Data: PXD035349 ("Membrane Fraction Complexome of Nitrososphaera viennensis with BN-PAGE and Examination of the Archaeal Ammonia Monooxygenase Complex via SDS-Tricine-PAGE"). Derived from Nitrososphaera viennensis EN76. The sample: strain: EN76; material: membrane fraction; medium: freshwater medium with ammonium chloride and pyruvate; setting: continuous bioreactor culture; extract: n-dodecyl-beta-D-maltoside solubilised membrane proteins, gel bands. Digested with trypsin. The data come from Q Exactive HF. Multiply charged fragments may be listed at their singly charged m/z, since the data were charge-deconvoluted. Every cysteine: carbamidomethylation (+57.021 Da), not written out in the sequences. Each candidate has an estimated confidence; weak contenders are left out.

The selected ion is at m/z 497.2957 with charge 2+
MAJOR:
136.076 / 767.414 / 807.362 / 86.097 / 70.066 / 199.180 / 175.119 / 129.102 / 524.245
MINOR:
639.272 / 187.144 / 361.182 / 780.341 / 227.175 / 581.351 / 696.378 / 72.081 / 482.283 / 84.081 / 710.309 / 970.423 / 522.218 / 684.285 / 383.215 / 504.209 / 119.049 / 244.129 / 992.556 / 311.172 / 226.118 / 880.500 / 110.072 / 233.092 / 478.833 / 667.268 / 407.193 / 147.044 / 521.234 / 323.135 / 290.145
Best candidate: LLADVVAHR
Assignment confidence: 99%
Mods: none | Chemical formula: C44H76N14O12 | Theoretical neutral mass: 992.5767 Da | Explained intensity: 37% | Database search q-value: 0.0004 | Source protein: Glycosyl transferase family 2 (NVIE_000880, A0A060HBW5) | Protein's organism: Nitrososphaera viennensis | Neutral mass: 992.577 Da | Order not shown by the fragments: A7-H8
Labelled peaks:
72.081	imm V
86.097	imm L/I
110.072	imm H
175.119	y1
199.180	a2
227.175	b2
383.215	y3
482.283	y4
581.351	y5
696.378	y6
767.414	y7
880.500	y8